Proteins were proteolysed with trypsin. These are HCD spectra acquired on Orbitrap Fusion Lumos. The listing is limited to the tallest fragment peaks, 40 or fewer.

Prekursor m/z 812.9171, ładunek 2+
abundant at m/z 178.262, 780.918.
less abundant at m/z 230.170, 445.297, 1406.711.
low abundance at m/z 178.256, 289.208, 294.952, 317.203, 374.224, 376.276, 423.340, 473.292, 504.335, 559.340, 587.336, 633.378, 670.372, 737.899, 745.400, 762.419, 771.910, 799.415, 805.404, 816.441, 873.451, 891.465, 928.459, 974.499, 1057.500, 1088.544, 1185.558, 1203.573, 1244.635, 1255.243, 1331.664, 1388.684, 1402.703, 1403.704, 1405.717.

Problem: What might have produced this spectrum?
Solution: (+229.16)-SGVNM(+15.99)EEEQK(+229.16)
Est. probability: 0.99

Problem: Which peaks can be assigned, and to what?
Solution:
cleaved tag	230.170
a1	289.208
b1	317.203
b2	374.224
y1	376.276
a3	445.297
b3	473.292
y2	504.335
a4	559.340
b4	587.336
y3	633.378
b5-CH4SO	670.372
y4-NH3	745.400
y4	762.419
p-CH4SO²⁺	780.918
b6-CH4SO	799.415
y5-H2O	873.451
y5	891.465
b7-CH4SO	928.459
y6-CH4SO	974.499
b8-CH4SO	1057.500
y7-CH4SO	1088.544
b9-CH4SO	1185.558
y9-CH4SO	1244.635

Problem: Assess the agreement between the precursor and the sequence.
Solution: Against the calculated m/z of 812.9163, the error is +1.0 ppm.